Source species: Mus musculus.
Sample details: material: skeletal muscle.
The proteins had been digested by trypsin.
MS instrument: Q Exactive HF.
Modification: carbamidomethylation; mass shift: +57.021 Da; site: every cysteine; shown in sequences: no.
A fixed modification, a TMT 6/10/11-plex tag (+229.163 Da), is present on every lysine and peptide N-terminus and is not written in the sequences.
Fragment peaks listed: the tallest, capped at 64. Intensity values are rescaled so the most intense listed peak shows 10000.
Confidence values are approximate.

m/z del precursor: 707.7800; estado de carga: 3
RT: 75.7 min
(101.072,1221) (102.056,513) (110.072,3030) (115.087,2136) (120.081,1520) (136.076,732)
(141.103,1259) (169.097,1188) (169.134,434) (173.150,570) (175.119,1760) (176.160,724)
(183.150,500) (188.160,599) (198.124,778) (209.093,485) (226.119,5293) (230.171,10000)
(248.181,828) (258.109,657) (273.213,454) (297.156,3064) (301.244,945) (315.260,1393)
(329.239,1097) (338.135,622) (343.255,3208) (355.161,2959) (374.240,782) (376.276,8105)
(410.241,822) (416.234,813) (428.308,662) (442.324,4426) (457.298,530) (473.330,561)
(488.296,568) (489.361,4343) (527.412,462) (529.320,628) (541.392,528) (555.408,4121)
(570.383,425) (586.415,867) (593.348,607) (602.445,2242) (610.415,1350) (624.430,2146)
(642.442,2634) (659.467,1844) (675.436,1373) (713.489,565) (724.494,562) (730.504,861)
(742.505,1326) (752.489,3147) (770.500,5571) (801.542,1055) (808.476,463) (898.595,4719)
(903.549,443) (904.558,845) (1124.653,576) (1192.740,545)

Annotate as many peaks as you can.
230.171  tag ion
376.276  y1
770.500  b5
226.119  QP internal
898.595  y6
442.324  b2
489.361  y2
555.408  b3
343.255  b1
752.489  b5-H2O
297.156  PAQ internal
355.161  PQE internal
642.442  b4
602.445  y3
624.430  b4-H2O
315.260  a1
742.505  a5
141.103  PA-CO internal
101.072  Q immonium
169.097  PA internal
801.542  y5
730.504  y4
410.241  PAQL internal
198.124  QP-CO internal
258.109  QE internal
1124.653  b8
102.056  E immonium
527.412  a3

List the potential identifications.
{"IVISQPQEVPAQLLK": 0.90}